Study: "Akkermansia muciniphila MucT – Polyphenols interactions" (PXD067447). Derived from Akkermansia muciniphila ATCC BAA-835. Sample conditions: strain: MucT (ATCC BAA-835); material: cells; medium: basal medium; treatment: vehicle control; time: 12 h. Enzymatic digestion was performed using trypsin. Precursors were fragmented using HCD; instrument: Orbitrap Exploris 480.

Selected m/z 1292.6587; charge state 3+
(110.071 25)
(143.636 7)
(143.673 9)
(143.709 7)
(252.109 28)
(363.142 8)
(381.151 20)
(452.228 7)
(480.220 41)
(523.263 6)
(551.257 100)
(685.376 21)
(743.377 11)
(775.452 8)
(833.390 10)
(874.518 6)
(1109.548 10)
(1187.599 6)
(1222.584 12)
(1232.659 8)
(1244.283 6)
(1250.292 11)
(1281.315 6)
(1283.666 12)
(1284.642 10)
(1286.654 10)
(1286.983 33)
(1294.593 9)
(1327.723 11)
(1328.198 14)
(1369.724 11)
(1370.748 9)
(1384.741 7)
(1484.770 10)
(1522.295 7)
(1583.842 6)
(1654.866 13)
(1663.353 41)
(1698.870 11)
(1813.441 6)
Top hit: HNEVAPGQFEIAPIFESQNLAVDHNMLVMEVLRK [highly likely, 90%]
Chemical formula: C172H271N47O51S2
Error: +1.1 ppm
Backbone bonds with an ion: 12 of 33
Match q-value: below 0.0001
From protein: Glutamine synthetase catalytic region (Amuc_1258, B2URJ8)
Species: Akkermansia muciniphila
Measured neutral mass: 3874.954 Da
Peaks accounted for:
- Imm-H, 110.07
- b(2), 252.11
- b(3)-H2O, 363.14
- b(3), 381.15
- a(4), 452.23
- b(4), 480.22
- a(5), 523.26
- b(5), 551.26
- y(11)++, 685.38
- b(14)-H2O++, 743.38
- y(6), 775.45
- b(8), 833.39
- y(7), 874.52
- b(22)-H2O++, 1187.60
- b(11), 1222.58
- y(22)-NH3++, 1283.67
- prec-H2O+++, 1286.65
- prec-NH3+++, 1286.98
- y(12), 1484.77
- y(26)++, 1522.30
- y(13), 1583.84
- y(14), 1654.87
- y(29)++, 1663.35
- y(30)++, 1698.87